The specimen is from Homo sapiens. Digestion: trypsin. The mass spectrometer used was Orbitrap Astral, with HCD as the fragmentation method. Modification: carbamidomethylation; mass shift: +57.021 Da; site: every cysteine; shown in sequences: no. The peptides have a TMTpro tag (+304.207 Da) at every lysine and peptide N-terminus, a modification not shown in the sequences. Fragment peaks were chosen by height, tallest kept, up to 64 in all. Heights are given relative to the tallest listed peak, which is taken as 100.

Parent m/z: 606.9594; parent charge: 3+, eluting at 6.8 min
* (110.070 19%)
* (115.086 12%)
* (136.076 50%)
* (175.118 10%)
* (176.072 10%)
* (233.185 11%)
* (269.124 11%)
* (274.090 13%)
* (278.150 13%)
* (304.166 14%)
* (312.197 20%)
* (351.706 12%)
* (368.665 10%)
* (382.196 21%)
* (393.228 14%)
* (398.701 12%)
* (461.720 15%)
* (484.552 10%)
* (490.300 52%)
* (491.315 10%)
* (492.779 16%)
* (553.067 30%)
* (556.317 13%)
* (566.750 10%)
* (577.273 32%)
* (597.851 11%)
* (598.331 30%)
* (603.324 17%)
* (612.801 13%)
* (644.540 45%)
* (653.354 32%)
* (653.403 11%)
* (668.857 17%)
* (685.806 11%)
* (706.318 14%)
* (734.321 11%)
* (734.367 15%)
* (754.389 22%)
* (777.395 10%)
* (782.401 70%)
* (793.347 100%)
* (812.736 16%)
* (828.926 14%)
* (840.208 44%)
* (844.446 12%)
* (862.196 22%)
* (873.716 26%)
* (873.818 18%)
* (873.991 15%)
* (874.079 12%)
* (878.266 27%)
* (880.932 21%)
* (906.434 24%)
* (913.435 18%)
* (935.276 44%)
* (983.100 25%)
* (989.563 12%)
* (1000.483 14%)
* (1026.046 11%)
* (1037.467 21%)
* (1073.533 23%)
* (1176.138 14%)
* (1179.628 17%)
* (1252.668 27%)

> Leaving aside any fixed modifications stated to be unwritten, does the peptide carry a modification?
No.

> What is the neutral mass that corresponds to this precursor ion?
From (m/z − 1.00728) × 3 we get 1817.856 Da.

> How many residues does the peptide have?
The peptide has 12 residues.

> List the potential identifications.
GQYEMLSECLER
Certainty: 99%
Not ruled out: none found

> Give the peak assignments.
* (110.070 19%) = unassigned
* (115.086 12%) = unassigned
* (136.076 50%) = imm Y
* (175.118 10%) = y1
* (176.072 10%) = unassigned
* (233.185 11%) = unassigned
* (269.124 11%) = unassigned
* (274.090 13%) = unassigned
* (278.150 13%) = unassigned
* (304.166 14%) = y2
* (312.197 20%) = unassigned
* (351.706 12%) = unassigned
* (368.665 10%) = unassigned
* (382.196 21%) = unassigned
* (393.228 14%) = unassigned
* (398.701 12%) = unassigned
* (461.720 15%) = unassigned
* (484.552 10%) = unassigned
* (490.300 52%) = b2
* (491.315 10%) = unassigned
* (492.779 16%) = unassigned
* (553.067 30%) = unassigned
* (556.317 13%) = unassigned
* (566.750 10%) = unassigned
* (577.273 32%) = y4
* (597.851 11%) = unassigned
* (598.331 30%) = unassigned
* (603.324 17%) = unassigned
* (612.801 13%) = unassigned
* (644.540 45%) = unassigned
* (653.354 32%) = b3
* (653.403 11%) = unassigned
* (668.857 17%) = unassigned
* (685.806 11%) = unassigned
* (706.318 14%) = y5
* (734.321 11%) = unassigned
* (734.367 15%) = unassigned
* (754.389 22%) = unassigned
* (777.395 10%) = unassigned
* (782.401 70%) = b4
* (793.347 100%) = y6
* (812.736 16%) = unassigned
* (828.926 14%) = unassigned
* (840.208 44%) = unassigned
* (844.446 12%) = unassigned
* (862.196 22%) = unassigned
* (873.716 26%) = unassigned
* (873.818 18%) = unassigned
* (873.991 15%) = unassigned
* (874.079 12%) = unassigned
* (878.266 27%) = unassigned
* (880.932 21%) = unassigned
* (906.434 24%) = y7
* (913.435 18%) = b5
* (935.276 44%) = unassigned
* (983.100 25%) = unassigned
* (989.563 12%) = unassigned
* (1000.483 14%) = unassigned
* (1026.046 11%) = unassigned
* (1037.467 21%) = y8
* (1073.533 23%) = unassigned
* (1176.138 14%) = unassigned
* (1179.628 17%) = unassigned
* (1252.668 27%) = unassigned

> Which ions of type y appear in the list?
y1, y2, y4, y5, y6, y7 and y8.

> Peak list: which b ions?
b2, b3, b4 and b5.

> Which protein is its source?
Tetratricopeptide repeat protein 7B (TTC7B, Q86TV6), residues 377 to 388.

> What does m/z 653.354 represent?
Peak at m/z 653.354, assigned b3: the first 3 residues (GQY), charge 1+.